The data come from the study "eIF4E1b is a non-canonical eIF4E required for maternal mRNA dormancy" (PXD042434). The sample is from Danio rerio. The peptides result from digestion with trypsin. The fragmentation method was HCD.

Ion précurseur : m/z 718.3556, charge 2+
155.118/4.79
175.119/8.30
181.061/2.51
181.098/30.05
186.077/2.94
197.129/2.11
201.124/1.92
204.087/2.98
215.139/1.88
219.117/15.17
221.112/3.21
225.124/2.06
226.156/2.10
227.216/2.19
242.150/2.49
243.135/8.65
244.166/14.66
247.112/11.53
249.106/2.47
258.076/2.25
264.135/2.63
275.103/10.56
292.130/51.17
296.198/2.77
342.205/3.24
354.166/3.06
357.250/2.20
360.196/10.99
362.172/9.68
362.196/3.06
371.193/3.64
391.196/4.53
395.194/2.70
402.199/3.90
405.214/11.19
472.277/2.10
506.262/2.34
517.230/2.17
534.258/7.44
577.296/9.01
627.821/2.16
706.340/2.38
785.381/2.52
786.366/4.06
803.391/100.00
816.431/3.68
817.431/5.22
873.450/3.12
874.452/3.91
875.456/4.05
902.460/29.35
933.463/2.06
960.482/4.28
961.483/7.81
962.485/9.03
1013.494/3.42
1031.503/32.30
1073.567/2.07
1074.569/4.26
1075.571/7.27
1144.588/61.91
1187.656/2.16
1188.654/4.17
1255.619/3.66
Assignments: 175.12 is y1 | 197.13 is VP internal | 215.14 is LE-CO internal | 225.12 is LE-H2O internal | 242.15 is QL internal | 243.14 is LE internal | 264.14 is a2 | 275.10 is b2-NH3 | 292.13 is b2 | 342.21 is LEV internal | 371.19 is QLE internal | 391.20 is y3 | 402.20 is y7++ | 405.21 is b3 | 506.26 is a4 | 517.23 is b4-NH3 | 534.26 is b4 | 577.30 is y5 | 627.82 is y11-H2O++ | 706.34 is y6 | 785.38 is y7-H2O | 786.37 is y7-NH3 | 803.39 is y7 | 902.46 is y8 | 1013.49 is y9-H2O | 1031.50 is y9 | 1144.59 is y10 | 1255.62 is y11-NH3
Candidates:
* YQLEVPESVSER, probability 99%
Mods: none
Formula: C62H98N16O23
Precursor mass error: -1.7 ppm
Share of listed intensity explained: 66%
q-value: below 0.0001